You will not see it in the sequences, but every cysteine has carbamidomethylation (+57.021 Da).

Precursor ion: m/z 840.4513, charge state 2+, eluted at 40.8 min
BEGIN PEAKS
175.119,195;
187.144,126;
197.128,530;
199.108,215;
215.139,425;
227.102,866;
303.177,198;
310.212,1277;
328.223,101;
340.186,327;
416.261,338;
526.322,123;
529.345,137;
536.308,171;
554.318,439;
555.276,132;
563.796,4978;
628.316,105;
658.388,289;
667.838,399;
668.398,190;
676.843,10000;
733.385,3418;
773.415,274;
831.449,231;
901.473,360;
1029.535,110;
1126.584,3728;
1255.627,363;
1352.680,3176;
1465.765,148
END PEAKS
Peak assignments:
  175.12 y1 +R
  303.18 y2 +Q
  416.26 y3 +L
  529.35 y4 +I
  658.39 y5 +E
  773.42 y6 +D
  901.47 y7 +Q
  1029.54 y8 +Q
  1126.58 y9 +P
  563.80 y9++
  1255.63 y10 +E
  628.32 y10++
  1352.68 y11 +P
  676.84 y11++
  1465.77 y12 +L
  733.39 y12++
  215.14 b2 +LT
  328.22 b3 +L
  554.32 b5 +PE
  667.84 y11-H2O++
  197.13 b2-H2O
  310.21 b3-H2O
  536.31 b5-H2O
  187.14 a2
  526.32 a5
  831.45 precursor-H2O++
  199.11 PE-CO internal
  227.10 PE internal
  340.19 LPE internal
ID: LTLPEPQQDEILQR, 99%
PTMs: none
Molecular formula: C73H122N20O25
Precursor error: -0.6 ppm
Matched intensity: 99%
Neutral mass: 1678.888 Da
Stretches of unproven order: L1-T2

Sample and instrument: Sample details: run type: standard. MS/MS fragmentation: HCD. The sample consists of synthetic peptides.